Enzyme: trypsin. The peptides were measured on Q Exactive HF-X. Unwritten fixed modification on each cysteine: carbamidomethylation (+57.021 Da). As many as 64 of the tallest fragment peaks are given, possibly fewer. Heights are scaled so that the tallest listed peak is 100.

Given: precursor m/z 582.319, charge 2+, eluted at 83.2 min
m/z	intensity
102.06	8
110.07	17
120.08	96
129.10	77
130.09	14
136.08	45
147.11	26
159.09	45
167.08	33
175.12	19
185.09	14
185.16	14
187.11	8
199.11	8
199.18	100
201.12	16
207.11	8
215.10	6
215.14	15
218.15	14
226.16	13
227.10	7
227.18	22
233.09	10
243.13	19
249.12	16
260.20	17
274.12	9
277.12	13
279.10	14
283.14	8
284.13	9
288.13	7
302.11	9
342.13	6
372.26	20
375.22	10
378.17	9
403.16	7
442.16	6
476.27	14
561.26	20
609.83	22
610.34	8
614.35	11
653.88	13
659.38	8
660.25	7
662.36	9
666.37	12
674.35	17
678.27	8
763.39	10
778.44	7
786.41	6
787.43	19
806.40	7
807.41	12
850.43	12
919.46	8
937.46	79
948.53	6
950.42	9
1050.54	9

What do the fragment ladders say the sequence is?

Neutral mass 1162.623 Da (precursor m/z 582.319, 2+).

Beginning at water plus a proton (19.018), read the y ions from the C-terminus:
y1 147.11: +128.09 = K
y2 260.20: +113.09 = L/I
y3 375.22: +115.02 = D
y4 476.27: +101.05 = T
y5 662.36: +186.09 = W
y6 763.39: +101.03 = T
y7 850.43: +87.04 = S
y8 937.46: +87.03 = S
y9 1050.54: +113.08 = L/I
Between the last y ion and the whole peptide (MH+): 113.09 = L/I

The matching peptide is IISSTWTDIK; 1162.623 Da is its calculated mass. Note that the steps do not separate L from I.

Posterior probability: 0.99
Annotation:
* 199.18 = a2
* 937.46 = y8
* 129.10 = y1-H2O
* 159.09 = immonium W
* 147.11 = y1
* 227.18 = b2
* 260.20 = y2
* 130.09 = y1-NH3
* 476.27 = y4
* 850.43 = y7
* 375.22 = y3
* 763.39 = y6
* 1050.54 = y9
* 662.36 = y5
* 919.46 = y8-H2O
* 403.16 = int. WTD